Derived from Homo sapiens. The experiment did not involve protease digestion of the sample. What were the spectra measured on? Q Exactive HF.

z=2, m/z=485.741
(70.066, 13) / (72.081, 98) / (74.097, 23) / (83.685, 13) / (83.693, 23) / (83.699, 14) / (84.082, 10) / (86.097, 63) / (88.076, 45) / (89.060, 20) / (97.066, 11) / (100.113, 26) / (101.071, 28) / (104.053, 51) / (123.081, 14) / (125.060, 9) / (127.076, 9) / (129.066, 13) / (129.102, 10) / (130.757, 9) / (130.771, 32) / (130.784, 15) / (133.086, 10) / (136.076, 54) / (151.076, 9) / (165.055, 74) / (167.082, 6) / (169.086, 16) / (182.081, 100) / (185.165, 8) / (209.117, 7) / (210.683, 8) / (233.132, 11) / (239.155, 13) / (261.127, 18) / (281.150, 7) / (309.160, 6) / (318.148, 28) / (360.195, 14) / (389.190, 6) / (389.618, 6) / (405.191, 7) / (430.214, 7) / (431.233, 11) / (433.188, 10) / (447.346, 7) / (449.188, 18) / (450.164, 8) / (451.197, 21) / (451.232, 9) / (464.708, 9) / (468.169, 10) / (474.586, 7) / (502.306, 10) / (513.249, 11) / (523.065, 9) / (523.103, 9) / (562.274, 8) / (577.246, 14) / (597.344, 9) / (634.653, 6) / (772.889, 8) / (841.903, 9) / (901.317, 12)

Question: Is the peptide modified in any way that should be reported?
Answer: Yes: oxidation on M6.

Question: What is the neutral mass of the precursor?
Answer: 969.467 Da; that is (m/z − 1.00728) times 2.

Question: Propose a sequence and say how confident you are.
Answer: {"GAMGIM(ox)LVY": "probable"}

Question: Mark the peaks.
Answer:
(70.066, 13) n/a / (72.081, 98) V immonium / (74.097, 23) n/a / (83.685, 13) n/a / (83.693, 23) n/a / (83.699, 14) n/a / (84.082, 10) n/a / (86.097, 63) L/I immonium / (88.076, 45) n/a / (89.060, 20) n/a / (97.066, 11) n/a / (100.113, 26) n/a / (101.071, 28) a2 / (104.053, 51) M immonium / (123.081, 14) n/a / (125.060, 9) n/a / (127.076, 9) n/a / (129.066, 13) b2 / (129.102, 10) n/a / (130.757, 9) n/a / (130.771, 32) n/a / (130.784, 15) n/a / (133.086, 10) n/a / (136.076, 54) Y immonium / (151.076, 9) n/a / (165.055, 74) n/a / (167.082, 6) n/a / (169.086, 16) n/a / (182.081, 100) y1 / (185.165, 8) n/a / (209.117, 7) n/a / (210.683, 8) n/a / (233.132, 11) n/a / (239.155, 13) n/a / (261.127, 18) n/a / (281.150, 7) y2 / (309.160, 6) n/a / (318.148, 28) internal GIM(ox) / (360.195, 14) internal M(ox)LV / (389.190, 6) n/a / (389.618, 6) n/a / (405.191, 7) n/a / (430.214, 7) b5 / (431.233, 11) internal GIM(ox)L / (433.188, 10) n/a / (447.346, 7) n/a / (449.188, 18) internal MGIM(ox) / (450.164, 8) n/a / (451.197, 21) n/a / (451.232, 9) n/a / (464.708, 9) n/a / (468.169, 10) n/a / (474.586, 7) n/a / (502.306, 10) n/a / (513.249, 11) b6-64 / (523.065, 9) n/a / (523.103, 9) n/a / (562.274, 8) n/a / (577.246, 14) b6 / (597.344, 9) n/a / (634.653, 6) n/a / (772.889, 8) n/a / (841.903, 9) n/a / (901.317, 12) n/a